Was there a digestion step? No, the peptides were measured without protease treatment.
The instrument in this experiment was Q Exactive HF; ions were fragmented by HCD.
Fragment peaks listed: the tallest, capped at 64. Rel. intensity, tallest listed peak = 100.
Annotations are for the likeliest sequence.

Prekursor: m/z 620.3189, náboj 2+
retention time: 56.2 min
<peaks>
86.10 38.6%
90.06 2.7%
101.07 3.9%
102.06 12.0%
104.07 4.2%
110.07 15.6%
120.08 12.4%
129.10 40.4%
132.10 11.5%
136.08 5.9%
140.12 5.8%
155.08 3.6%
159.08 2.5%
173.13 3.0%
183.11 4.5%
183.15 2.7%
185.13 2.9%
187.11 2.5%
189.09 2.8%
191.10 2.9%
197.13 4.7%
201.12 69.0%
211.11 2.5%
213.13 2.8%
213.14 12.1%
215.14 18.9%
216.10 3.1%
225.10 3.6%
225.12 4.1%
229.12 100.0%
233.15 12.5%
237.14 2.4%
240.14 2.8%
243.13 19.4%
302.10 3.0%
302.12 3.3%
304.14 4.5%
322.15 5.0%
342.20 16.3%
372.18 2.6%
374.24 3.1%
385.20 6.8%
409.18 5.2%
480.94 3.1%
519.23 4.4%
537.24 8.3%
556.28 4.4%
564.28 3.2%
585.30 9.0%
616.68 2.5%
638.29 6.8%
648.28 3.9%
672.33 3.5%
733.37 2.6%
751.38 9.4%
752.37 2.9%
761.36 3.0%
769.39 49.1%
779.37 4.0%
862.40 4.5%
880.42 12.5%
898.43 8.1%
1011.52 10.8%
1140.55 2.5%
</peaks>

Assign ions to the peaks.
86.10 = L/I immonium; 101.07 = Q immonium; 102.06 = E immonium; 110.07 = H immonium; 132.10 = y1; 201.12 = a2; 211.11 = b2-H2O; 215.14 = y2-H2O; 216.10 = internal-SQ; 225.10 = internal-SH; 225.12 = internal-EL-H2O; 229.12 = b2; 233.15 = y2; 243.13 = internal-EL; 304.14 = internal-PSH-H2O; 322.15 = internal-PSH; 342.20 = b3; 372.18 = internal-ELE; 385.20 = y7²⁺; 409.18 = internal-PSHS; 537.24 = internal-PSHSQ; 585.30 = y5; 638.29 = internal-PSHSQT; 672.33 = y6; 751.38 = y7-H2O; 752.37 = y7-NH3; 769.39 = y7; 880.42 = y8-H2O; 898.43 = y8; 1011.52 = y9; 1140.55 = y10

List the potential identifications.
VELEPSHSQTL
Estimated probability: 99%

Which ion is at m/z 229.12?
Peak m/z 229.12 -> b2: the first 2 residues (VE), charge 1+.

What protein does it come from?
SUN domain-containing ossification factor (SUCO, Q9UBS9), residues 719 to 729.